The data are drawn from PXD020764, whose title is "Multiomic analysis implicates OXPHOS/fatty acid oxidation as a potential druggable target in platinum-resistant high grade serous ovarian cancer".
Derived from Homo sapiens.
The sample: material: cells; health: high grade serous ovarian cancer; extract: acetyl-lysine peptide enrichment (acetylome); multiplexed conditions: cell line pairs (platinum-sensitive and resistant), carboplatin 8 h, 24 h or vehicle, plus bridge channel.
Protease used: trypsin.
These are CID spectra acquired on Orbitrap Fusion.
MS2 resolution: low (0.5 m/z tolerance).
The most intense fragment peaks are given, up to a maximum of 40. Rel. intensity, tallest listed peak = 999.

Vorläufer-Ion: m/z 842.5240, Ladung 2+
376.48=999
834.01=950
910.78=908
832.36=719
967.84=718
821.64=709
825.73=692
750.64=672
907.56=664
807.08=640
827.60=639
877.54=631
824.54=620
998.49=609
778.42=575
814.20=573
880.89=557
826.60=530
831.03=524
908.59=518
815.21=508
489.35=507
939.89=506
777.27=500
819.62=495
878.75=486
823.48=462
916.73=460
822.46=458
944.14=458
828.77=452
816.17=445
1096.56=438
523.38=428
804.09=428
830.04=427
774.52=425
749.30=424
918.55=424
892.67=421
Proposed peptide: [TMT6plex]-SLSFLGTFILK[TMT6plex]
Chance of being right: 90%
Precursor error: -2.5 ppm; Cleavages seen: 3 of 10; Protein: UDP-N-acetylglucosamine--dolichyl-phosphate N-acetylglucosaminephosphotransferase (DPAGT1, Q9H3H5); Location: 325-335; Taxon: Homo sapiens; Measured neutral mass: 1683.033 Da; Order taken from the database: S1-L5, G6-T7, F8-L10
Peak labels:
376.48	y_1+
489.35	y_2+ or a_3+
749.30	y_4+
907.56	y_6+